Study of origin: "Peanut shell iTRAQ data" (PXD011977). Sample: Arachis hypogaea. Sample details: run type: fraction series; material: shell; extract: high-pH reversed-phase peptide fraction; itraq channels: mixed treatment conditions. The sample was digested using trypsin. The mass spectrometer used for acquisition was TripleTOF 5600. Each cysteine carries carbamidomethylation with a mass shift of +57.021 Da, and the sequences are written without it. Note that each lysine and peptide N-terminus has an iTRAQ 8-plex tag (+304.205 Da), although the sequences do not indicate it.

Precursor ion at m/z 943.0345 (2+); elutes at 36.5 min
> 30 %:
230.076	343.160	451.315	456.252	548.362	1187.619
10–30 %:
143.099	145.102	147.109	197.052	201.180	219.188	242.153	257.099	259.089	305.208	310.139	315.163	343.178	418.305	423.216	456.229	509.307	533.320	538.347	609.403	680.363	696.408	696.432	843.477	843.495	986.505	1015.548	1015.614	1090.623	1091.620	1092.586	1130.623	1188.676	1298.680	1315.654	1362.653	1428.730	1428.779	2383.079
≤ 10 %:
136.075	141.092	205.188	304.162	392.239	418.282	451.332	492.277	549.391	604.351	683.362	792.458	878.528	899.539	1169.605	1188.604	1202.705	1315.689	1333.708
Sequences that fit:
1) SAGYGFVSFLTK (probable, 90%)
Molecular formula: C75[13C]14H137N19[15N]2O23; Calculated monoisotopic mass: 1884.0607 Da; Explained intensity: 12%; Bonds covered: 5 of 11; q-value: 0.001; Precursor neutral mass: 1884.054 Da; Residues whose order the peaks leave open: A2-Y4, G5-V7, S8-L10
Matched peaks: 136.075: Y immonium, 305.208: tag ion, 392.239: b1, 451.315: y1, 683.362: b4, 899.539: y5, 986.505: b7, 1202.705: y8, 1315.689: b10-H2O, 1333.708: b10